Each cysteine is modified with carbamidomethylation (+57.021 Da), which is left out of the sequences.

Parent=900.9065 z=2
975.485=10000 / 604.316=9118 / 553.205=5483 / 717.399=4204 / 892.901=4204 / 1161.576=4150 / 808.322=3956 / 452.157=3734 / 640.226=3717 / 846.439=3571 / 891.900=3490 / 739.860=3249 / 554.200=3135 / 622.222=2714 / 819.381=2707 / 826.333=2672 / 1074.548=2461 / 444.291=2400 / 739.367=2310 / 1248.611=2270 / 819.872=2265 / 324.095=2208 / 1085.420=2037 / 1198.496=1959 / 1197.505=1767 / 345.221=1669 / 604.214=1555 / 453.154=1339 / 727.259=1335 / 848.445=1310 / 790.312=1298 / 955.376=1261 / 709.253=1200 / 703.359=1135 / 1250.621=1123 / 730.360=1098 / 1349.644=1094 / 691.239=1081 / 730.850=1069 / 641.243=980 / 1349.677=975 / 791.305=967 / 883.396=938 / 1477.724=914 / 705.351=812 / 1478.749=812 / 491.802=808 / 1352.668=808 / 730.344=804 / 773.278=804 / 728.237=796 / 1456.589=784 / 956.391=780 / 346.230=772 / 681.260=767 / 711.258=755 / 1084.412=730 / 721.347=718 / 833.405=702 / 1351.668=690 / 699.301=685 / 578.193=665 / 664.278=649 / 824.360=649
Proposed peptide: YCQTSSVEEICVLGR
Confidence: very strong
Modifications: only the fixed ones
Elemental formula: C74H121N21O27S2
Theoretical neutral mass: 1799.8182 Da
Backbone bonds with an ion: 12 of 14
Order taken from the database: L13-R15
Interpreted peaks:
* 975.49 = y8+
* 604.32 = y5+
* 553.21 = b4+
* 717.40 = y6+
* 1161.58 = y10+
* 808.32 = b7-H2O+
* 452.16 = b3+
* 640.23 = b5+
* 846.44 = y7+
* 891.90 = prec-H2O++
* 622.22 = b5-H2O+
* 819.38 = y14++
* 826.33 = b7+
* 1074.55 = y9+
* 444.29 = y4+
* 739.37 = y13++
* 1248.61 = y11+
* 324.10 = b2+
* 1197.51 = b10+
* 345.22 = y3+
* 727.26 = b6+
* 955.38 = b8+
* 709.25 = b6-H2O+
* 730.36 = y13-H2O++
* 730.85 = y13-NH3++
* 1349.68 = y12+
* 1477.72 = y13+
* 1456.59 = b12+
* 1084.41 = b9+

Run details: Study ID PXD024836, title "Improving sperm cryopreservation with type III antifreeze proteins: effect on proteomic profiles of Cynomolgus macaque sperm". Sample conditions: organism: Macaca fascicularis; material: sperm. Digestion protease: trypsin. What were the spectra measured on? timsTOF Pro.